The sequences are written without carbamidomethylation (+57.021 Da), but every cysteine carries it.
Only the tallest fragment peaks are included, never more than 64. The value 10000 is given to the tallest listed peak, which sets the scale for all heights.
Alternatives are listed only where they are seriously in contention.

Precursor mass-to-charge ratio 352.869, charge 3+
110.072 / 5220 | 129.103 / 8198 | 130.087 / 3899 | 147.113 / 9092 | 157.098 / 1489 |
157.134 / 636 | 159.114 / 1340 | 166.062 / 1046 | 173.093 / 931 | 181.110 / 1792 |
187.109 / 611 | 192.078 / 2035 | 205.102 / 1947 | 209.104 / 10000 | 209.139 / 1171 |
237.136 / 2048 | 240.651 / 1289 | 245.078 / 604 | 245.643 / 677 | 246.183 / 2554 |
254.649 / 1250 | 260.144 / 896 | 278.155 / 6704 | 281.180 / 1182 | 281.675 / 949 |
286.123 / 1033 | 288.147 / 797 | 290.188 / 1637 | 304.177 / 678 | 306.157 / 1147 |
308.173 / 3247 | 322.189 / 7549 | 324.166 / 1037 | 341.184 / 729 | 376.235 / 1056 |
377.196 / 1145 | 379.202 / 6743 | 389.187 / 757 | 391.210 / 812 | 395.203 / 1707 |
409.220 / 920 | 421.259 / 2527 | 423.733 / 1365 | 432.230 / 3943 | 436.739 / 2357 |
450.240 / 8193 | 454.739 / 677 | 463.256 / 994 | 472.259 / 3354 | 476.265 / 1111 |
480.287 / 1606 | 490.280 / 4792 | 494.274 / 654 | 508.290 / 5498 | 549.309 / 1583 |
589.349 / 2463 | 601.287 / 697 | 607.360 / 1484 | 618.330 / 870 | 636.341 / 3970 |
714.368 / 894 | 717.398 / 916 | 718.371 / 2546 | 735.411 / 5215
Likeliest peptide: LAHVSVATMK
Confidence: 99%
Elemental formula: C46H81N13O13S
Monoisotopic mass: 1055.5798 Da
Matched intensity: 79%
Protein match: Dipeptidase 1 (DPEP1, P16444)
Protein positions: 212-221
Species: Homo sapiens
Neutral mass: 1055.585 Da
Residues whose order the peaks leave open: none
Peak identities: immonium H at 110.07, y1-H2O at 129.10, y1-NH3 at 130.09, y1 at 147.11, a2 at 157.13, int(VS-CO) at 159.11, int(AT) at 173.09, int(AH-CO) at 181.11, int(VS) at 187.11, int(AH) at 209.10, int(HV-CO) at 209.14, int(HV) at 237.14, b5-H2O++ at 245.64, b5++ at 254.65, y2-H2O at 260.14, y2 at 278.16, int(HVS-H2O) at 306.16, int(AHV) at 308.17, b3 at 322.19, int(HVS) at 324.17, y3 at 379.20, int(AHVS) at 395.20, b4 at 421.26, y4-H2O at 432.23, y8++ at 436.74, y4 at 450.24, y9-H2O++ at 463.26, y9++ at 472.26, b5-H2O at 490.28, b5 at 508.29, y5 at 549.31, b6-H2O at 589.35, b6 at 607.36, y6-H2O at 618.33, y6 at 636.34, y7-H2O at 717.40, y7 at 735.41

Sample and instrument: The sample under study is from Homo sapiens. Fragmented using HCD.